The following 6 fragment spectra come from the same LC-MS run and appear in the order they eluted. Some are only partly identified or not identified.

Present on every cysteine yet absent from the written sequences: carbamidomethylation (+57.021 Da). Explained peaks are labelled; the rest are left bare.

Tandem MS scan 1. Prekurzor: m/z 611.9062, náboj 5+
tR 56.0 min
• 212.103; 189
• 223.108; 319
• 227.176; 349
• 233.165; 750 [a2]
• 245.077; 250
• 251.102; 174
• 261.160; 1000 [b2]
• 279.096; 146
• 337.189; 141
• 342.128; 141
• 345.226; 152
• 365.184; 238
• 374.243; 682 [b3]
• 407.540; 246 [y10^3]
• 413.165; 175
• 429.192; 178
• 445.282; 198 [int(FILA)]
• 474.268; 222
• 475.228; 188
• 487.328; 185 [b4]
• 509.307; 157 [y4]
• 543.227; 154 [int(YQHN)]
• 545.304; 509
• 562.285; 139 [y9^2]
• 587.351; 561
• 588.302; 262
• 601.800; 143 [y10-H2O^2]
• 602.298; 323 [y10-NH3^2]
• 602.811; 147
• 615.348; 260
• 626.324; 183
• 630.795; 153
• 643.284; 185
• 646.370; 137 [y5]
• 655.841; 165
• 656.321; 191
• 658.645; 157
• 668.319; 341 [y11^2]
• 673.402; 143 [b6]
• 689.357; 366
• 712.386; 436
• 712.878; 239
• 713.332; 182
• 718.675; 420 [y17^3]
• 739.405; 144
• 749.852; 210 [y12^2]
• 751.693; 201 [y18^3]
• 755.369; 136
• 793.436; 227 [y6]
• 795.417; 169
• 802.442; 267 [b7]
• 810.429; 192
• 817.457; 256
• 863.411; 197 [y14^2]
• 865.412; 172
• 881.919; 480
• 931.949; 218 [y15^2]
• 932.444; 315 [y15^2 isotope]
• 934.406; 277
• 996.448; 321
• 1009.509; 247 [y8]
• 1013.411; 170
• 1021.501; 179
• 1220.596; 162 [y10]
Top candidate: LFILADEVYQHNIYDPNSEFHSFKK as its M+1 isotope
Confidence: confident, 98%
Close rivals: none close
Elemental formula: C143H204N34O41
Share of listed intensity explained: 43%
Residues the ladder does not order: L1-F2, A5-D6, Y9-Q10, N12-I13, S18-E19, S22-K25

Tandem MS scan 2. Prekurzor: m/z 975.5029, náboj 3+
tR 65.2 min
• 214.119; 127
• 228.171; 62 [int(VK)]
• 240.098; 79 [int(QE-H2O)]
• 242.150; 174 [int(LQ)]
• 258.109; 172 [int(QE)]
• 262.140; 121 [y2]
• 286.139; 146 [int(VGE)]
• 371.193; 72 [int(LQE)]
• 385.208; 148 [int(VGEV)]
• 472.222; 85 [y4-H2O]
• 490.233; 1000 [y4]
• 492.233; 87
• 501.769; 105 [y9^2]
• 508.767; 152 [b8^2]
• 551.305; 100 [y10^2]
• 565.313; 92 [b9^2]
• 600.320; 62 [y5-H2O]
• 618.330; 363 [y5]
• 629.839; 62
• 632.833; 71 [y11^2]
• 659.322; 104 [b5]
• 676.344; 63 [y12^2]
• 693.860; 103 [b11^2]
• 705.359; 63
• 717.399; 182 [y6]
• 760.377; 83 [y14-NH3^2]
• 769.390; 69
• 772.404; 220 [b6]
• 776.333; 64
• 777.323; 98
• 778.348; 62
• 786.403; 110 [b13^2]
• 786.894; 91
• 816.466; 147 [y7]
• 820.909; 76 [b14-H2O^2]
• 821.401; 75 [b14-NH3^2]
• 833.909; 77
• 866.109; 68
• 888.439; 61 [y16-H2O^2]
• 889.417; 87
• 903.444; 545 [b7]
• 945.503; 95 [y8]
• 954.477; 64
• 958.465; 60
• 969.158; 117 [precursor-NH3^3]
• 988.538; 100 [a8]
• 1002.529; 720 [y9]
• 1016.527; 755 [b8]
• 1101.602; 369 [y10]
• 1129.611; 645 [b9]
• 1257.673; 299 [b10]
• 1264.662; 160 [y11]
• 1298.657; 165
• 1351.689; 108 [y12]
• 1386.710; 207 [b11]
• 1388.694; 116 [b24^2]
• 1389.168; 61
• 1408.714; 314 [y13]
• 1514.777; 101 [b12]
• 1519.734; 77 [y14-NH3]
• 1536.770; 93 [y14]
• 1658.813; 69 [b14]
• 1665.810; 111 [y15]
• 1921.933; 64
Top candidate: MLREELMLLQEQGSYVGEVVKPMDK as its M+2 isotope
Confidence: confident, 99%
Close rivals: none close
Elemental formula: C127H212N32O40S3
Share of listed intensity explained: 87%
Residues the ladder does not order: M1-E5, P22-M23

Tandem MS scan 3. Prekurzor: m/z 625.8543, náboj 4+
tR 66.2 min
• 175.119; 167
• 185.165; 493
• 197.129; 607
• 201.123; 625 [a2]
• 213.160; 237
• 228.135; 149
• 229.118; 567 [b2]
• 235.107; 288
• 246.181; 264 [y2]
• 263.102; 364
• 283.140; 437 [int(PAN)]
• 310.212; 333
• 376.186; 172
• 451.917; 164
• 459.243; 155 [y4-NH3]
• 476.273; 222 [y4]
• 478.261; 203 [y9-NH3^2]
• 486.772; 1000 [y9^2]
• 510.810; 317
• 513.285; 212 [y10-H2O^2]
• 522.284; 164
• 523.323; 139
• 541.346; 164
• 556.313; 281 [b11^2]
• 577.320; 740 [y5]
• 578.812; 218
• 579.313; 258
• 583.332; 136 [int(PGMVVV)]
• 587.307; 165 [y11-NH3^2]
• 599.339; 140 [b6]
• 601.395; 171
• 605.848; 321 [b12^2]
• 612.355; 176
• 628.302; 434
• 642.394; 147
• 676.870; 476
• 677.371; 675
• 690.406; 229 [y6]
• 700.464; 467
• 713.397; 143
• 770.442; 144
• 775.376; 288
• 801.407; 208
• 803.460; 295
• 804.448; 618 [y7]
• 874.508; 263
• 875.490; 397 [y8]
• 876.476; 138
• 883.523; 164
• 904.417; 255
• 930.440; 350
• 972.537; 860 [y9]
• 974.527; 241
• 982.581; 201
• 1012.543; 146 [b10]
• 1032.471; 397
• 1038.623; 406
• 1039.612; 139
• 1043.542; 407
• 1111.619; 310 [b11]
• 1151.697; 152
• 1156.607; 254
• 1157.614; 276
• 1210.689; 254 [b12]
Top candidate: VETGVLKPGMVVVFAPANITTEVK as its M+1 isotope
Confidence: confident, 99%
Close rivals: none close
Elemental formula: C114H191N27O33S
Share of listed intensity explained: 42%
Residues the ladder does not order: V1-E2, T3-L6, K7-M10, V13-A15, T21-E22, V23-K24

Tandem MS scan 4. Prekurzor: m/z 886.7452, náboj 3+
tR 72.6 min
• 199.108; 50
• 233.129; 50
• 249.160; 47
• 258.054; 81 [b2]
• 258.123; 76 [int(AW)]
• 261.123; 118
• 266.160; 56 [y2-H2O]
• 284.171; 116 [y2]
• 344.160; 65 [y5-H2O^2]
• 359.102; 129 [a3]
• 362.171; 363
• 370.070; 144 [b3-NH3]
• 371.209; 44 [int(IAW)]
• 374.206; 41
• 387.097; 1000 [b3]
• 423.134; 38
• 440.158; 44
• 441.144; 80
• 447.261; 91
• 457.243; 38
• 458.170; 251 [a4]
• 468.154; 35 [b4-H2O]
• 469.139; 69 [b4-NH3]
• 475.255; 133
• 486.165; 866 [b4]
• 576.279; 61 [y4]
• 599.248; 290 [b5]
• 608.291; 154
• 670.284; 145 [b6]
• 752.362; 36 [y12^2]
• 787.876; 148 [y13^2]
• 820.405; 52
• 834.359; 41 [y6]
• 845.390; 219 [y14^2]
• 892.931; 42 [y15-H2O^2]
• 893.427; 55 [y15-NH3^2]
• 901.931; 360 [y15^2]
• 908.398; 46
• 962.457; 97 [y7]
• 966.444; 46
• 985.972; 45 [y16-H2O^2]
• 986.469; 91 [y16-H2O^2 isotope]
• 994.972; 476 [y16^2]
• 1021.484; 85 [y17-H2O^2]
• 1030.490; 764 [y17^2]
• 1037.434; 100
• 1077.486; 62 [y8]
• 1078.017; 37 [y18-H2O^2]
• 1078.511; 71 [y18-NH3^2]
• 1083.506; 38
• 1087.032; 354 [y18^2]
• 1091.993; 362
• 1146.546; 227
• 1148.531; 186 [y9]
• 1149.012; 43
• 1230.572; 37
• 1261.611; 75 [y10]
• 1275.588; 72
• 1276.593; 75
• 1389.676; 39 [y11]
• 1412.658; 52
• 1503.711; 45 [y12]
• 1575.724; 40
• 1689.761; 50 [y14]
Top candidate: CN(-nh3)EVIAWLDANQLADKEEYEHK
Confidence: leaning, 75%
Close rivals: none close

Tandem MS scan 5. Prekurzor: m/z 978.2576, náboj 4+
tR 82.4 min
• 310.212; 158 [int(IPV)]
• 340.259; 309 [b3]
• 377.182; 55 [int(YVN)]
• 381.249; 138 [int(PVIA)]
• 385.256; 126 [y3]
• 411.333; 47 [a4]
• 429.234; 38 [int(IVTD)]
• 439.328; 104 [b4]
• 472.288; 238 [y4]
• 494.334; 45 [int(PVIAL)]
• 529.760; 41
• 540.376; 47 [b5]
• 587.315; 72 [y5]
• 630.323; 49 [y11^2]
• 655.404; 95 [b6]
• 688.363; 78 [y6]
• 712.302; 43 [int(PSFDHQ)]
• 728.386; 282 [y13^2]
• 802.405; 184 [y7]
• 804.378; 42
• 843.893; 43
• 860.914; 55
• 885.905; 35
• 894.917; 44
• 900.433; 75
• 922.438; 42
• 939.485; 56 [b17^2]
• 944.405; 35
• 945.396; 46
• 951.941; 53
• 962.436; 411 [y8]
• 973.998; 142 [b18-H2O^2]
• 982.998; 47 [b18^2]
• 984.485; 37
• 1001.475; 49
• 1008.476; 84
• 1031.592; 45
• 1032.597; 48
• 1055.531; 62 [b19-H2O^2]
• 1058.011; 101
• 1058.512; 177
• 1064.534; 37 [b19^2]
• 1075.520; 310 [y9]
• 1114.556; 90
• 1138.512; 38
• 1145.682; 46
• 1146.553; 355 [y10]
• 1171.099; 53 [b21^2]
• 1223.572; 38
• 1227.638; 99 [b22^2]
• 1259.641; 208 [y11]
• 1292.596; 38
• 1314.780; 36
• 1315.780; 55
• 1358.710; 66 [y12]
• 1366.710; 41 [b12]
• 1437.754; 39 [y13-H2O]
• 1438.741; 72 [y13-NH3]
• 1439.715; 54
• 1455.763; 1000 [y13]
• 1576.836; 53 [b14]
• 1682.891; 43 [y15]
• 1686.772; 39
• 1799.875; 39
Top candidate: LLIVTDPSFDHQPITEASYVNIPVIALCNTDSPLR as its M+1 isotope
Confidence: confident, 99%
Close rivals: none close
Elemental formula: C175H278N44O55S
Share of listed intensity explained: 77%
Residues the ladder does not order: P7-Q12, P13-I14, T15-A17, P33-R35

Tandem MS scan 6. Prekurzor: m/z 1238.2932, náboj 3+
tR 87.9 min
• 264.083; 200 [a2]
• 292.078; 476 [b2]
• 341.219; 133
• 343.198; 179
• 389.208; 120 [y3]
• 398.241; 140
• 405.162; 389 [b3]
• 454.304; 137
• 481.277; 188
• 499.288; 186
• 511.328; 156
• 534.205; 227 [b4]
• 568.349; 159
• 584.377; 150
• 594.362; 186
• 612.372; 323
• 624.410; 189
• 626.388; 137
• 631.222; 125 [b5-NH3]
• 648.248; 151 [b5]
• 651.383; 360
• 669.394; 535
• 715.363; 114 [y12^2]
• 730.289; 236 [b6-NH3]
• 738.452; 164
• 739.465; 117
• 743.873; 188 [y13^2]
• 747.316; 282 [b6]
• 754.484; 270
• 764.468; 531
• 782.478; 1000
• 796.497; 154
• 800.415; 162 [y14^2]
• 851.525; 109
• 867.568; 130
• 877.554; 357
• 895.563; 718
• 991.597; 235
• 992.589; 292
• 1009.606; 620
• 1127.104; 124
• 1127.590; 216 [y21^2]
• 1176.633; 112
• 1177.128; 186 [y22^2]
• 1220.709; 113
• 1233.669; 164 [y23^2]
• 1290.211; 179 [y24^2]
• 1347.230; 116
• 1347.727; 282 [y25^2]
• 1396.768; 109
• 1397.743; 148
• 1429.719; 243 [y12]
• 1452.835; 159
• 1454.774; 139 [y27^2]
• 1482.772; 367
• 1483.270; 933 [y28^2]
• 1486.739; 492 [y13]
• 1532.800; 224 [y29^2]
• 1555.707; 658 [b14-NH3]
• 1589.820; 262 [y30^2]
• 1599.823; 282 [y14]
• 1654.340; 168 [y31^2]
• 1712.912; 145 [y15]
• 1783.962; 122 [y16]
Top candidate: CMLENVGDVDLLVNN(deam)AGLAILGPLTEVKEEDVDR as its M+1 isotope
Confidence: tentative, 45%
Close rivals: CMLENVGDVDLLVN(deam)NAGLAILGPLTEVKEEDVDR as its M+1 isotope - tentative, 40%

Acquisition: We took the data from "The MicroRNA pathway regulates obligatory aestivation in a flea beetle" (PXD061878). Sample organism: Psylliodes chrysocephalus. Sample details: material: whole body, adult females (pool of 4). Enzyme: trypsin. These are HCD spectra acquired on Q Exactive.